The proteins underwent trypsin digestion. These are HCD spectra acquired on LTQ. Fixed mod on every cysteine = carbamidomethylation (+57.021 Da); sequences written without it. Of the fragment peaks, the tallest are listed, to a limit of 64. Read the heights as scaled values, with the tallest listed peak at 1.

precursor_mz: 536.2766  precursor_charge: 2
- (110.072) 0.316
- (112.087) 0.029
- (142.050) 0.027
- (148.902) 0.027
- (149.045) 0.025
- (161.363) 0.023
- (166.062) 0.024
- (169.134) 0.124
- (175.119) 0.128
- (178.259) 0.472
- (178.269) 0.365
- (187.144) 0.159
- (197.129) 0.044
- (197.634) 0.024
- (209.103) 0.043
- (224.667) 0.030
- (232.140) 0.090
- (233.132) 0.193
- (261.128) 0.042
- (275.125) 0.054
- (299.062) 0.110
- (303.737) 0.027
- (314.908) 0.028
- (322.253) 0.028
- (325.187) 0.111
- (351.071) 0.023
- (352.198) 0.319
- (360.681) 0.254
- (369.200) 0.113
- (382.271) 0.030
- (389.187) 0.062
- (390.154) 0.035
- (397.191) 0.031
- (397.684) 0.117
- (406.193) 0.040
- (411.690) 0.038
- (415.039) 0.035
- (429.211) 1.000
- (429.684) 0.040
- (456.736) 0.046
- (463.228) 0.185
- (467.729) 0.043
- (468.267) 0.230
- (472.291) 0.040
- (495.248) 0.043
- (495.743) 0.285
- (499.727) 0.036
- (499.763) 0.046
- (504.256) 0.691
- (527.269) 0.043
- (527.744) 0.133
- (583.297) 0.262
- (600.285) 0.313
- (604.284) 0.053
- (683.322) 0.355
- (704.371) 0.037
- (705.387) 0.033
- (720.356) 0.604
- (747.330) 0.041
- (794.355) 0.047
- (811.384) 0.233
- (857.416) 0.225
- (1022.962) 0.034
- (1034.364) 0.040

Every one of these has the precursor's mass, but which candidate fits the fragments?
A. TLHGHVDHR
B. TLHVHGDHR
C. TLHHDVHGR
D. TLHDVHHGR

Best fit: C
The counts of b and y ions that match are 6 for A, 6 for B, 11 for C and 8 for D.

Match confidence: 99%
What each peak is:
imm(H)	110.072
imm(R-NH3)	112.087
y1	175.119
a2	187.144
b2-H2O	197.129
y2	232.140
internal HH	275.125
b3	352.198
y6++	360.681
y3	369.200
internal HHD	390.154
y7++	429.211
y4	468.267
precursor-H2O++	527.269
y5	583.297
b5	604.284
y6	720.356
y7	857.416